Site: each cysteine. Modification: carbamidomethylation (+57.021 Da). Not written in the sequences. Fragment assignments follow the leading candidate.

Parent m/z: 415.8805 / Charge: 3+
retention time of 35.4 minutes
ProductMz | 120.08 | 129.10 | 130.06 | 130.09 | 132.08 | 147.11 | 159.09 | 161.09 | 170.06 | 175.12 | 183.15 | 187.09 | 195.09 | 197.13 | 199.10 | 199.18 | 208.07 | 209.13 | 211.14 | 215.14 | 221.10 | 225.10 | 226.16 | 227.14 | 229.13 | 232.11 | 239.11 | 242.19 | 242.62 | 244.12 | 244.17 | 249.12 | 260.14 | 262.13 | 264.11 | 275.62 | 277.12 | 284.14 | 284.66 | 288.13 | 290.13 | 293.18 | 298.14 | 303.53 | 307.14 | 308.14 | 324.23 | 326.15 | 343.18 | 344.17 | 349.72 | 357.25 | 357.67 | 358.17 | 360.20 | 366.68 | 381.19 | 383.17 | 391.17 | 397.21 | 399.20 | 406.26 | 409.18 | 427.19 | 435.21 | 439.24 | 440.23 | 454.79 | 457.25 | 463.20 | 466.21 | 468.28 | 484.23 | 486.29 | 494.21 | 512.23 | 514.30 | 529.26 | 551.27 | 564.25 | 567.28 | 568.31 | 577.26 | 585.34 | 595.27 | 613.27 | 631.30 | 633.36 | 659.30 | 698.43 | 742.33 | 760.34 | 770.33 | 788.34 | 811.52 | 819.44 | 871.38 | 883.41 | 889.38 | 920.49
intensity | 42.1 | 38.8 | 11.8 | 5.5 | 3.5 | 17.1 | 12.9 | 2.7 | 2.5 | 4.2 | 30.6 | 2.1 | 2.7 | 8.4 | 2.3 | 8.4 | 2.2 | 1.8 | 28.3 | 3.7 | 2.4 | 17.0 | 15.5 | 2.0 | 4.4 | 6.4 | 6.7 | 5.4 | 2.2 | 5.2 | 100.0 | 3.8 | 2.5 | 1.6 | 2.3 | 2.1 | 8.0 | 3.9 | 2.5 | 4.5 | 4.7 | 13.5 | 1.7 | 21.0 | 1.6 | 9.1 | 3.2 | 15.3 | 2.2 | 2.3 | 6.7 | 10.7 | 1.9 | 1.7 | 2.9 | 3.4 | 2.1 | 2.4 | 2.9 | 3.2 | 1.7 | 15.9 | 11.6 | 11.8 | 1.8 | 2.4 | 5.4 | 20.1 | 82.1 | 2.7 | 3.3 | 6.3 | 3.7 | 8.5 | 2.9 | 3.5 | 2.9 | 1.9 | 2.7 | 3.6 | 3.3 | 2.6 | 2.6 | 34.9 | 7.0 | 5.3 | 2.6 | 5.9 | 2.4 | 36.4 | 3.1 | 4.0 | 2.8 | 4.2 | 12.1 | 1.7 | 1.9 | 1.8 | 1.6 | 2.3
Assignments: 147.11 y1, 244.17 y2, 357.25 y3, 486.29 y4, 633.36 y5, 819.44 y6, 920.49 y7, 326.15 b3, 427.19 b4, 613.27 b5, 307.14 b5²⁺, 760.34 b6, 889.38 b7, 129.10 y1-H2O, 130.09 y1-NH3, 226.16 y2-H2O, 227.14 y2-NH3, 468.28 y4-H2O, 308.14 b3-H2O, 409.18 b4-H2O, 595.27 b5-H2O, 298.14 b5-H2O²⁺, 742.33 b6-H2O, 871.38 b7-H2O, 161.09 a2, 399.20 a4, 435.21 internal TWF, 463.20 internal WFE, 512.23 internal SHTW, 120.08 immonium F, 159.09 immonium W
Best candidate: TSHTWFEIPK 99%
Modified residues: none | Molecular formula: C59H84N14O16 | Error: +0.6 ppm | Bonds covered: 7 of 9 | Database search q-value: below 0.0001 | From protein: Sedoheptulokinase (Shpk, Q9D5J6) | Location: 238-247 | Taxon: Mus musculus | Stretches of unproven order: T1-H3

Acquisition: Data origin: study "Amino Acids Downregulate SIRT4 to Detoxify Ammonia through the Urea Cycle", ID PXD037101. In terms of species, the sample is from Mus musculus. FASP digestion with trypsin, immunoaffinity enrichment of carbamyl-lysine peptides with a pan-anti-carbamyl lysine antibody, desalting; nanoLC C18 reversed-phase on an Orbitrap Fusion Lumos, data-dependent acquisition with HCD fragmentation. Conditions of this sample: material: liver; extract: carbamyl-lysine peptide immunoenrichment. Digestion protease: trypsin. MS instrument: Orbitrap Fusion Lumos | fragmentation: HCD.